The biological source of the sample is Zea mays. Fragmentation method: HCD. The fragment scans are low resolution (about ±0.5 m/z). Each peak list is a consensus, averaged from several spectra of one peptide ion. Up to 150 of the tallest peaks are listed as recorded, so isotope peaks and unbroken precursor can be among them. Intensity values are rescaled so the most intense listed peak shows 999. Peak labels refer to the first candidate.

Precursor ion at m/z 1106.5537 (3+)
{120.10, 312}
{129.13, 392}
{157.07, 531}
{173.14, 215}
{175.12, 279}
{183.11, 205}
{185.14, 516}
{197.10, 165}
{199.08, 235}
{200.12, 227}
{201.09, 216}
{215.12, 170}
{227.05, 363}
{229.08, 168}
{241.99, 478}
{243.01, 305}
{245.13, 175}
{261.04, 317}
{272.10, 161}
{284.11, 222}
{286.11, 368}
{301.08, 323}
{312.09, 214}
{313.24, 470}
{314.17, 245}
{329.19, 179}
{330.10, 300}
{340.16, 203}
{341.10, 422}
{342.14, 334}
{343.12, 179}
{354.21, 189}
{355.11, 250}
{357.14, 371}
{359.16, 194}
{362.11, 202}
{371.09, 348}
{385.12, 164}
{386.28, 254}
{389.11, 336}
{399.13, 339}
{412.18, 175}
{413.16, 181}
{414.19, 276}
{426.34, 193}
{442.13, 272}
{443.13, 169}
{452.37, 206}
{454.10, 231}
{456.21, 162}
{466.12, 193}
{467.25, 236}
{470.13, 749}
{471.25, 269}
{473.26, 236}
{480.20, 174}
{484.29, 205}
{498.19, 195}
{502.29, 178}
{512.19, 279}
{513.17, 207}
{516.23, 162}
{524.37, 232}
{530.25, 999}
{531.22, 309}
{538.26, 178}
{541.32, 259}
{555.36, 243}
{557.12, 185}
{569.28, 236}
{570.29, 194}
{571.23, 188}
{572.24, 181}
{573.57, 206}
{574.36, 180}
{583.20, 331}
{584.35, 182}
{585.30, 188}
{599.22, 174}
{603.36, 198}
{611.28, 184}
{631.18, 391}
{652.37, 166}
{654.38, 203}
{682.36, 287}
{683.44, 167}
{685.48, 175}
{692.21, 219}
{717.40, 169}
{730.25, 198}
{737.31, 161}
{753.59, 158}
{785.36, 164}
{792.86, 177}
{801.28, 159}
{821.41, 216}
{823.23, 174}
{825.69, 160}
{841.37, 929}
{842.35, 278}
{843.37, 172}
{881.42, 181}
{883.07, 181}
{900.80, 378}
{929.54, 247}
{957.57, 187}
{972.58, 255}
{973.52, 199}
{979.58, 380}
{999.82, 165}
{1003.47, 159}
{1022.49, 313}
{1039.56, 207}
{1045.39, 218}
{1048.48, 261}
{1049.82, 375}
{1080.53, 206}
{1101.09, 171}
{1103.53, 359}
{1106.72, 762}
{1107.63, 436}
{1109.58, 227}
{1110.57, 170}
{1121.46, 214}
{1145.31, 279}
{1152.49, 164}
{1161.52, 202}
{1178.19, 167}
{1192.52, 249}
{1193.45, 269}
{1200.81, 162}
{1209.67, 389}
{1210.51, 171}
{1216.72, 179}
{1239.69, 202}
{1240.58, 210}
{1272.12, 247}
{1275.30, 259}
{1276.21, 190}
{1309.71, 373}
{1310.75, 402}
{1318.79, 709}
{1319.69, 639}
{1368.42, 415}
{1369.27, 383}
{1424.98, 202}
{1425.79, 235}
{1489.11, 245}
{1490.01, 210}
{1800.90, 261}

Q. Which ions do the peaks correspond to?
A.
261.04	y2+ +NK
362.11	y3+ +T
530.25	y5+ +PA
631.18	y6+ +T
841.37	y8+ +PL
972.58	y9+ +M
1109.58	y10+ +H
1309.71	y12+ +SL
979.58	y18++
1080.53	y20++ +AM
1145.31	y21++ +E
1209.67	y22++ +E
1275.30	y23++ +M
1318.79	y24++ +S
1368.42	y25++ +V
1424.98	y26++ +L
1489.11	y27++ +E
185.14	b2+ +AI
241.99	b3+ +G
341.10	b4+ +V
470.13	b5+ +E
583.20	b6+ +L
682.36	b7+ +V
1048.48	b20++
129.13	y1-H2O+
512.19	y5-H2O+
157.07	a2+
555.36	y10++ or a6+
1045.39	y19++ or y29+++
120.10	imm. F
471.25	b5+ isotope
531.22	y5+ isotope
683.44	b7+ isotope
842.35	y8+ isotope
973.52	y9+ isotope
1110.57	y10+ isotope

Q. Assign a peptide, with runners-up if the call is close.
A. AIGVELVSMEEAMTTADFISLHMPLTPATNK
Match probability: 0.99

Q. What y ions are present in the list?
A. y2, y3, y5, y6, y8, y9, y10, y12, y18, y20, y21, y22, y23, y24, y25, y26 and y27.

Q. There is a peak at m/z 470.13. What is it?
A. The m/z 470.13 peak is b5+, meaning the first 5 residues (AIGVE), charge 1+.

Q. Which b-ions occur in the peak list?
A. b2, b3, b4, b5, b6, b7 and b20.